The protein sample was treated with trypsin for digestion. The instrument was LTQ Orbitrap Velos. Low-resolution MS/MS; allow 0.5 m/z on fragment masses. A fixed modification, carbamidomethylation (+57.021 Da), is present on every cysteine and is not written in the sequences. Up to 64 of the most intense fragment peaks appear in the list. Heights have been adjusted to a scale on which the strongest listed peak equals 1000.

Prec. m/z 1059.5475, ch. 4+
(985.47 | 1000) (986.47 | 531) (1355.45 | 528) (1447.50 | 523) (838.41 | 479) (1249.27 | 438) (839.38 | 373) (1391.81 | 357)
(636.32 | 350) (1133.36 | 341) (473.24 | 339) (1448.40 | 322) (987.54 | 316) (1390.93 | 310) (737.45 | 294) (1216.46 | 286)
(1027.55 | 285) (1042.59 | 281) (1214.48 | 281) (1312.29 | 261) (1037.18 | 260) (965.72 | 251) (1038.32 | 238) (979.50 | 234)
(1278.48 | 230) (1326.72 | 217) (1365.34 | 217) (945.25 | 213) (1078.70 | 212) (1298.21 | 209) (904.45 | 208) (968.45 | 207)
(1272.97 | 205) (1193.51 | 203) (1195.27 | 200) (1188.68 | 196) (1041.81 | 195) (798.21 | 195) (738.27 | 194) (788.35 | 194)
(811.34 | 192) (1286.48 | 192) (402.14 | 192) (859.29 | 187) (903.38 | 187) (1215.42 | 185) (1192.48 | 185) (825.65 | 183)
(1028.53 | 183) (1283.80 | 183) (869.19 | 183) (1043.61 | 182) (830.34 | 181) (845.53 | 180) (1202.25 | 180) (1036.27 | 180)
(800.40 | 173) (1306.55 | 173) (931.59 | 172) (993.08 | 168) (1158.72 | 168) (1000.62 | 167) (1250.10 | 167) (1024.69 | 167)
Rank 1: LPASVELDDLLQAGGIGLLNAVDRYDALQGTAFTTYAVQR
Confidence: fairly high, 90%
Lower-ranked matches: n/a
Mods: none
Elemental formula: C188H300N50O61
Theoretical neutral mass: 4234.1910 Da
Cleavages seen: 11 of 39
Neutral mass: 4234.161 Da
Peak identities: {"y8+": 985.47, "y8+ isotope": 986.47, "b26++": 1355.45, "b28++": 1447.50, "y7+": 838.41, "y5+": 636.32, "y4+": 473.24, "b27++": 1390.93, "y6+": 737.45, "b24++": 1216.46, "y11+": 1214.48, "y8-NH3+": 968.45, "y3+": 402.14, "y11+ isotope": 1215.42}